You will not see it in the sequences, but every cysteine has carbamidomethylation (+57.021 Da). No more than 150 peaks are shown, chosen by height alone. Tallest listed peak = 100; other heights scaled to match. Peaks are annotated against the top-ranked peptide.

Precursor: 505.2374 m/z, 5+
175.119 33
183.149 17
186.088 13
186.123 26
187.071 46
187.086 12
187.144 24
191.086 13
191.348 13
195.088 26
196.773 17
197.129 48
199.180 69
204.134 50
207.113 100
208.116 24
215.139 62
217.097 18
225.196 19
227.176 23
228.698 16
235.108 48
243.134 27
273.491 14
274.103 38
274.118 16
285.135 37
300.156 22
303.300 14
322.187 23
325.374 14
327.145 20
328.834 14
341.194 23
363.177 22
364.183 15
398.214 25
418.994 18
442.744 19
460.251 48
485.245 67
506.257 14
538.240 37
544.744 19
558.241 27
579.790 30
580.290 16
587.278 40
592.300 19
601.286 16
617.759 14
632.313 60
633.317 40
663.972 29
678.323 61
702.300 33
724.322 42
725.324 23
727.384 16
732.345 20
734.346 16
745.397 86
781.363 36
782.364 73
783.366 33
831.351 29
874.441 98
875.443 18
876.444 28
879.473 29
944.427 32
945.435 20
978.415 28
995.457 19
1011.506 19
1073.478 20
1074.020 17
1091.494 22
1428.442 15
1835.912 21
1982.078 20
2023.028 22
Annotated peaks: 186.123 -> y2-H2O, 204.134 -> y2, 207.113 -> a2, 208.116 -> a2 13C, 217.097 -> b2-H2O, 235.108 -> b2, 274.103 -> int. SGE, 274.118 -> b3-H2O, 300.156 -> int. GEL, 341.194 -> y3, 398.214 -> y4, 485.245 -> y5, 579.790 -> y10++, 580.290 -> y10++ 13C, 632.313 -> y6, 633.317 -> y6 13C, 727.384 -> y7-H2O, 745.397 -> y7, 874.441 -> y8, 875.443 -> y8 13C, 1011.506 -> y9, 1091.494 -> b19++
Top candidate: FSGELEDVSREDFHELFSGHGK
ID confidence: 90%
Chemical formula: C111H160N30O38; Matched intensity: 35%; Backbone bonds with an ion: 10 of 21; Protein: Small RNA binding exonuclease protection factor La (ssb, A0A8C4IQ95); Measured neutral mass: 2521.151 Da; Stretches of unproven order: F1-S2, G3-D12, G21-K22

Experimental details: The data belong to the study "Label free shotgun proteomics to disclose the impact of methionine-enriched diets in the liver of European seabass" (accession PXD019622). The sample material stems from Dicentrarchus labrax. Conditions of this sample: material: liver; time: 85 days of feeding. Digested with trypsin. Instrument = Q Exactive.